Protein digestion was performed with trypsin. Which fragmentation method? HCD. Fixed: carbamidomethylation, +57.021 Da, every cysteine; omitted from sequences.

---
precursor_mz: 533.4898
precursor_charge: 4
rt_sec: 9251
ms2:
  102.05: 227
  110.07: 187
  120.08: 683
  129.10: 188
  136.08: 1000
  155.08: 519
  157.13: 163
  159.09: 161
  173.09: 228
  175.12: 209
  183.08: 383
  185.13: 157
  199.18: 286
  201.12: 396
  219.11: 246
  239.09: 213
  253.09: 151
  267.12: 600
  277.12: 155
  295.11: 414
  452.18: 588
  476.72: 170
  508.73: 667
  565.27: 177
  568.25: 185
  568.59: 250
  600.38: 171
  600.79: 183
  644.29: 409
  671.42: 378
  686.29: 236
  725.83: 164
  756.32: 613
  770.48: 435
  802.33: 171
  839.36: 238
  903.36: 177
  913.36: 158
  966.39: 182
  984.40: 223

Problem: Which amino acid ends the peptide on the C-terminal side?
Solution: Arginine (R)

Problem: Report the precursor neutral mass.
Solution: The m/z less the proton mass (1.00728), all multiplied by 4, is 2129.930 Da.

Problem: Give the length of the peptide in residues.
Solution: It has 18 residues.

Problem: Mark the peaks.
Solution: 102.05 a1, 110.07 imm. H, 136.08 imm. Y, 157.13 internal AI-CO, 173.09 a2, 175.12 y1, 183.08 b2-H2O, 185.13 internal AI, 253.09 internal DH, 452.18 y7 2+, 476.72 y8-CH4SO 2+, 508.73 y8 2+, 565.27 y9 2+, 568.25 y14 3+, 568.59 y14 3+ iso1, 600.79 y10 2+, 725.83 y12 2+, 756.32 y6, 839.36 y7-CH4SO, 903.36 y7, 913.36 b8-H2O, 984.40 b9-H2O

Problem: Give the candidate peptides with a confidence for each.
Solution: EADLDHYSAIIM(ox)DEAHER
Confidence: high
Runners-up: nothing close

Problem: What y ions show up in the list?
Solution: y1, y6, y7, y8, y9, y10, y12 and y14.

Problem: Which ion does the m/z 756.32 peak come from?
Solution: m/z 756.32 corresponds to y6, i.e. the last 6 residues (DEAHER), charge 1+.

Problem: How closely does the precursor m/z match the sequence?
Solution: With a calculated m/z of 533.4904, the error comes to -1.1 ppm.